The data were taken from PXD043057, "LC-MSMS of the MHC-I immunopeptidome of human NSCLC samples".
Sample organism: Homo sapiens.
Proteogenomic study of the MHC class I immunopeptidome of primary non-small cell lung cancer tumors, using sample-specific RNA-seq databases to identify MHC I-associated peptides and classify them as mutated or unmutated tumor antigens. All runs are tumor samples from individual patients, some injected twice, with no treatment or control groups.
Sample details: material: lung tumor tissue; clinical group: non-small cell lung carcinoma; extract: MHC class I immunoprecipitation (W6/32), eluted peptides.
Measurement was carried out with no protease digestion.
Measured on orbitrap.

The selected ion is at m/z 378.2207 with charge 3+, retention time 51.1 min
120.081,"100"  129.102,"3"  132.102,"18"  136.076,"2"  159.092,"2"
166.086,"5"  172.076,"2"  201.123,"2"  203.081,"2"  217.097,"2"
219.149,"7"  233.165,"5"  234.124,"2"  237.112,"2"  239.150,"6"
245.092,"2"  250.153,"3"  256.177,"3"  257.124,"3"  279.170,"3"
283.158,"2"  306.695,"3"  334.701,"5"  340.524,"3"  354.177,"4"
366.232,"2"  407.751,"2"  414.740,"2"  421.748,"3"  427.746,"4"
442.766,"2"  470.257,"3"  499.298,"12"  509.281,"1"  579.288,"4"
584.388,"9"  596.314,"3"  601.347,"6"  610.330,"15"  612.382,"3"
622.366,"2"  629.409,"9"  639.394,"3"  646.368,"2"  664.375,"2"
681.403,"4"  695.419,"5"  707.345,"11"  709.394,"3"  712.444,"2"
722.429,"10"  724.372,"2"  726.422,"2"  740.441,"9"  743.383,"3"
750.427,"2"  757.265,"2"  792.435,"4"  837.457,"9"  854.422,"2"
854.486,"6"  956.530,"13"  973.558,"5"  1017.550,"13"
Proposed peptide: VRKDLQNFL
Probability: 0.99
Modified residues: none
Formula: C51H85N15O14
Mass error: +0.2 ppm
Matched intensity: 52%
Backbone bonds with an ion: 6 of 8
Protein: Protein S100-A9 (S100A9, P06702)
Species: Homo sapiens
Order not fixed by the main ion series: V1-R2, K3-D4
Marked peaks: 120.081 is b2-NH3 2+; 132.102 is y1; 499.298 is b4; 722.429 is b6-H2O; 837.457 is b7-NH3; 584.388 is a5; 740.441 is b6; 854.486 is b7; 239.150 is b2-NH3; 427.746 is b7 2+; 256.177 is b2; 279.170 is y2; 612.382 is b5; 306.695 is b5 2+; 250.153 is b4 2+; 712.444 is a6